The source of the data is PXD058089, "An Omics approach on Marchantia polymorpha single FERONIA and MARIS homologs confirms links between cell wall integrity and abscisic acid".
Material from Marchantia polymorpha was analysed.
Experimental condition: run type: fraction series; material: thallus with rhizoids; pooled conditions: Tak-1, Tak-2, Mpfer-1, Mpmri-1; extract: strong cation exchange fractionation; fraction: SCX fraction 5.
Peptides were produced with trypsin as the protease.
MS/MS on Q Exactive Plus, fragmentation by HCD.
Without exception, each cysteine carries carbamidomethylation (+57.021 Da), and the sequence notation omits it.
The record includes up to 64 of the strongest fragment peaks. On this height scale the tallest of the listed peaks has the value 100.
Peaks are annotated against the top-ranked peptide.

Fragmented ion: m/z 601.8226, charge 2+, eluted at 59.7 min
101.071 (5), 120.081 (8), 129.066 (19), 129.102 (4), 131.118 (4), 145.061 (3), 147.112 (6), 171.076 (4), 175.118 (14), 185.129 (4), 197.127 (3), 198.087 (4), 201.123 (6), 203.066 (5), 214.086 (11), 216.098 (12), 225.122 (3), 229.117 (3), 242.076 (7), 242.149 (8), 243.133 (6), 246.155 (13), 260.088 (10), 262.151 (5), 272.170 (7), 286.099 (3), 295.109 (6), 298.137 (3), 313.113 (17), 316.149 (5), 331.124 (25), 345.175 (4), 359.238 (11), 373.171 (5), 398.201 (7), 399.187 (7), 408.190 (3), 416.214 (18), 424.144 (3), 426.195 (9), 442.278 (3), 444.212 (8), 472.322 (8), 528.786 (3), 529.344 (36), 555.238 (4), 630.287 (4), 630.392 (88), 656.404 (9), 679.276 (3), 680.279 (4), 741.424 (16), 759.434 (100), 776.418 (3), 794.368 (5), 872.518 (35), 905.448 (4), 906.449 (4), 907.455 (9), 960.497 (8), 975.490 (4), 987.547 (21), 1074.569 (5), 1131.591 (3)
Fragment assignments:
- 175.118: y1
- 246.155: y2
- 359.238: y3
- 472.322: y4
- 529.344: y5
- 630.392: y6
- 759.434: y7
- 872.518: y8
- 987.547: y9
- 1074.569: y10
- 1131.591: y11
- 129.066: b2
- 216.098: b3
- 331.124: b4
- 444.212: b5
- 741.424: y7-H2O
- 528.786: y10-H2O^2
- 198.087: b3-H2O
- 313.113: b4-H2O
- 426.195: b5-H2O
- 555.238: b6-H2O
- 101.071: a2
- 416.214: a5
- 145.061: int GS
- 185.129: int IA
- 201.123: int DL-CO
- 203.066: int SD
- 225.122: int LE-H2O
- 229.117: int DL
- 242.076: int GSD-H2O
- 243.133: int LE
- 260.088: int GSD
- 298.137: int SDL-H2O
- 316.149: int SDL
- 373.171: int GSDL
Shortlist:
  AGSDLETGLIAR	near certain
Modified residues: none | Formula: C50H87N15O19 | Theoretical neutral mass: 1201.6303 Da | Error: +0.3 ppm | Bond coverage: 11 of 11 | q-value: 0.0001 | Order not fixed by the main ion series: none